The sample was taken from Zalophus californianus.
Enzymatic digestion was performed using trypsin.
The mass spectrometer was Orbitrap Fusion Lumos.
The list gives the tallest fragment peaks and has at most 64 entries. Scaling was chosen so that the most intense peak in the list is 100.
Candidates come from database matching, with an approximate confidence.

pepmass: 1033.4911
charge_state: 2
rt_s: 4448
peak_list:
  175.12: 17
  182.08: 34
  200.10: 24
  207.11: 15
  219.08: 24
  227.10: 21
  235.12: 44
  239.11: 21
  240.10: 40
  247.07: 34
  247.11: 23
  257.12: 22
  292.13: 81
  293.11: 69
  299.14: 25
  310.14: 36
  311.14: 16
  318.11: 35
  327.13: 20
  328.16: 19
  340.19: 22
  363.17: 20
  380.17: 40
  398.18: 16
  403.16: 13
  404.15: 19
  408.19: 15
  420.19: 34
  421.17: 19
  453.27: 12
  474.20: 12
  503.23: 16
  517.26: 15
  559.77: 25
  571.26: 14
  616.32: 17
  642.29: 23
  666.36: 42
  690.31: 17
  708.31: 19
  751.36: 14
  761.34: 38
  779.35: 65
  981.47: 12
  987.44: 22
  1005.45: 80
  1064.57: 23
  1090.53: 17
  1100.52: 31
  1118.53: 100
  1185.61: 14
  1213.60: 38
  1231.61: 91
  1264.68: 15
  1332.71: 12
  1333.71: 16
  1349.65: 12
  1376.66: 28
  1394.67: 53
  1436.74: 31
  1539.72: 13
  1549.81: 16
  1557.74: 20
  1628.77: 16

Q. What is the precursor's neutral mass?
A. 2064.968 Da. Working: subtract the proton mass 1.00728 from the m/z, then multiply by 2.

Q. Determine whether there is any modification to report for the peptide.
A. Modifications to report: none.

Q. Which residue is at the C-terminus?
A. Tyrosine, i.e. Y.

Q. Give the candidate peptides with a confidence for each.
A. HPYFYAPELLYYAQQY [99%]

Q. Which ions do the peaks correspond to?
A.
182.08 y1
200.10 int(AQ)
227.10 int(PE)
235.12 b2
257.12 int(QQ)
292.13 y2-H2O
293.11 y2-NH3
299.14 int(YY-CO)
310.14 y2
311.14 int(YF)
327.13 int(YY)
328.16 int(AQQ)
340.19 int(PEL)
363.17 int(YAQ)
380.17 b3-H2O
398.18 b3
408.19 int(PYF)
420.19 y3-H2O
421.17 y3-NH3
453.27 int(PELL)
474.20 int(YFY)
503.23 b8²⁺
559.77 b9²⁺
616.32 b10²⁺
642.29 int(PYFYA)
690.31 b5-H2O
708.31 b5
761.34 b6-H2O
779.35 b6
987.44 b8-H2O
1005.45 b8
1090.53 a9
1100.52 b9-H2O
1118.53 b9
1213.60 b10-H2O
1231.61 b10
1376.66 b11-H2O
1394.67 b11
1539.72 b12-H2O
1557.74 b12
1628.77 b13

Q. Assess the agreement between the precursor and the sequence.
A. The expected m/z is 1033.4884, making the error +2.7 ppm.

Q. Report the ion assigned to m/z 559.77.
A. Identity of m/z 559.77: b9²⁺ - the first 9 residues (HPYFYAPEL), charge 2+.